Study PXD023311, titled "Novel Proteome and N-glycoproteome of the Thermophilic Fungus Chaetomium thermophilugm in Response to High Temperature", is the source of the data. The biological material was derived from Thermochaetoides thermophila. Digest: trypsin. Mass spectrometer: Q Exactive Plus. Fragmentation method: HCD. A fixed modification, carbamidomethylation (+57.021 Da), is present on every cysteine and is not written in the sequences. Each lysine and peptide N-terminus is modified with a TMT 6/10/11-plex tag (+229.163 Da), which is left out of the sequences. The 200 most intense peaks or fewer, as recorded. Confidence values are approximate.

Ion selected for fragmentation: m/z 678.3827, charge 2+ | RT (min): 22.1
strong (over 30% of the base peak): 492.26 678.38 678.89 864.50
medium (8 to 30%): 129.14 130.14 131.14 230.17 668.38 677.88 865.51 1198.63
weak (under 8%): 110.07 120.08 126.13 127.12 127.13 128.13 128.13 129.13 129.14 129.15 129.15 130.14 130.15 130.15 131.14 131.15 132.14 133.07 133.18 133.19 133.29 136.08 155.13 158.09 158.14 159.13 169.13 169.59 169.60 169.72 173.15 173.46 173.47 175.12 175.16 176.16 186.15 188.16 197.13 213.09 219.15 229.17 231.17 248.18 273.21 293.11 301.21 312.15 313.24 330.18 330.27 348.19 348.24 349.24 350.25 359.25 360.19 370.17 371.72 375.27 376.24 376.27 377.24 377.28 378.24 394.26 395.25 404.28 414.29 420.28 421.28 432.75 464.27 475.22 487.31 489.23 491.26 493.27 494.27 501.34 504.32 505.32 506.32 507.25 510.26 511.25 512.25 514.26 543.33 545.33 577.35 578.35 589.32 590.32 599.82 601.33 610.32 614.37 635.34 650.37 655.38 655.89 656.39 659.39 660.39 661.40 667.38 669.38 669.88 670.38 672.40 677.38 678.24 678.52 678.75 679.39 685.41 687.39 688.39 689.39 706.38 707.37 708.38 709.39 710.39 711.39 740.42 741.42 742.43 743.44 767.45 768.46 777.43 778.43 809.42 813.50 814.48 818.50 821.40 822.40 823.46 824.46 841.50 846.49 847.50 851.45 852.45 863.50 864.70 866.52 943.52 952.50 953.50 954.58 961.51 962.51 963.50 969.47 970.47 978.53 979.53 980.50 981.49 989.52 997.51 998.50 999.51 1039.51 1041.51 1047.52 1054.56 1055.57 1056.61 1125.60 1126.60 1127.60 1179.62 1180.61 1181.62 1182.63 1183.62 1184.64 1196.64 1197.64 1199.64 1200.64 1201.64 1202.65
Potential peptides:
1. FDPVYEK (high, 99%)
Elemental formula: C59[13C]8H100N10[15N]2O17
Calculated monoisotopic mass: 1354.7538 Da
Precursor mass error: -2.2 ppm
Bonds covered: 6 of 6
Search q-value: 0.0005
Observed mass: 1354.751 Da
Residues whose order the peaks leave open: none
Matched peaks: 120.08 is imm. F | 126.13 is reporter | 127.12 is reporter | 127.13 is reporter | 128.13 is reporter | 128.13 is reporter | 129.13 is reporter | 129.14 is reporter | 129.14 is reporter | 130.14 is reporter | 130.14 is reporter | 130.15 is reporter | 131.14 is reporter | 131.14 is reporter | 131.15 is reporter | 132.14 is reporter 13C | 136.08 is imm. Y | 169.13 is internal PV-CO | 197.13 is internal PV | 213.09 is internal DP | 230.17 is tag ion | 231.17 is tag ion 13C | 293.11 is internal YE | 312.15 is internal DPV | 349.24 is a1 | 350.25 is a1 13C | 359.25 is y1-NH3 | 360.19 is internal PVY | 376.27 is y1 | 377.24 is b1 | 377.28 is y1 13C | 378.24 is b1 13C | 432.75 is y5++ | 464.27 is a2 | 475.22 is internal DPVY | 487.31 is y2-H2O | 489.23 is internal PVYE | 492.26 is b2 | 493.27 is b2 13C | 494.27 is b2 13C2 | 505.32 is y2 | 506.32 is y2 13C | 589.32 is b3 | 590.32 is b3 13C | 650.37 is y3-H2O | 660.39 is a4 | 661.40 is a4 13C | 668.38 is y3 | 669.38 is y3 13C | 678.38 is precursor++ | 678.89 is precursor++ 13C | 679.39 is precursor++ 13C2 | 688.39 is b4 | 689.39 is b4 13C | 767.45 is y4 | 768.46 is y4 13C | 823.46 is a5 | 824.46 is a5 13C | 846.49 is y5-H2O | 847.50 is y5-H2O 13C | 851.45 is b5 | 852.45 is b5 13C | 864.50 is y5 | 865.51 is y5 13C | 866.52 is y5 13C2 | 961.51 is y6-H2O | 979.53 is y6
Apparently also in the isolation window: ALEAAGVIVER, 2+, precursor 678.90. Ions: 175.12 is y1 | 414.29 is b2 | 543.33 is b3 | 614.37 is b4 | 672.40 is y6 | 685.41 is b5 | 742.43 is b6 | 743.44 is y7 | 814.48 is y8 | 841.50 is b7 | 943.52 is y9 | 954.58 is b8 | 1056.61 is y10